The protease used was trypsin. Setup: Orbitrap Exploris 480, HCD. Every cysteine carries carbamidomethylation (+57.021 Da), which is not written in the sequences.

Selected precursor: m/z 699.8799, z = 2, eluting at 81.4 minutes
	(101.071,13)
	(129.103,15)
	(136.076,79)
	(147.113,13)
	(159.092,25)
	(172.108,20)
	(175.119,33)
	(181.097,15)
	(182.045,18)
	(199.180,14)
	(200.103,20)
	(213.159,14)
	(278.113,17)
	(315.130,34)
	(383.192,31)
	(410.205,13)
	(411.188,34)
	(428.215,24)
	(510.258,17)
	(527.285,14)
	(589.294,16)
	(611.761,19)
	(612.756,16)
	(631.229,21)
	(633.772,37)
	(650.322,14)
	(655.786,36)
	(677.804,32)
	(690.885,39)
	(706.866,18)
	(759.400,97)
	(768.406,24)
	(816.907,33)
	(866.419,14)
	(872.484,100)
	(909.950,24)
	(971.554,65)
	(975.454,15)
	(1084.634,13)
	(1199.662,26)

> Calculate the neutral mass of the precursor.
1397.745 Da; that is (m/z − 1.00728) times 2.

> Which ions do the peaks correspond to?
101.071,a1
129.103,y1-H2O
147.113,y1
172.108,a2
200.103,b2
213.159,internal IV
315.130,b3
410.205,b4-H2O
411.188,b4-NH3
428.215,b4
510.258,b5-NH3
527.285,b5
589.294,y6
759.400,y8
872.484,y9
971.554,y10
1084.634,y11
1199.662,y12

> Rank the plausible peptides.
QADIVLGLNAGAEK
Reliability: 0.99
Other contenders: nothing close

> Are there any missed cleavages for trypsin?
No, none.

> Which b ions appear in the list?
b2, b3, b4 and b5.

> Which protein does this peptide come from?
Aminotransferase (RL4603, Q1MAF2, Rhizobium johnstonii), residues 134 to 147; the same sequence is also encoded elsewhere (other genes: 16).

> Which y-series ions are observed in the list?
y1, y6, y8, y9, y10, y11 and y12.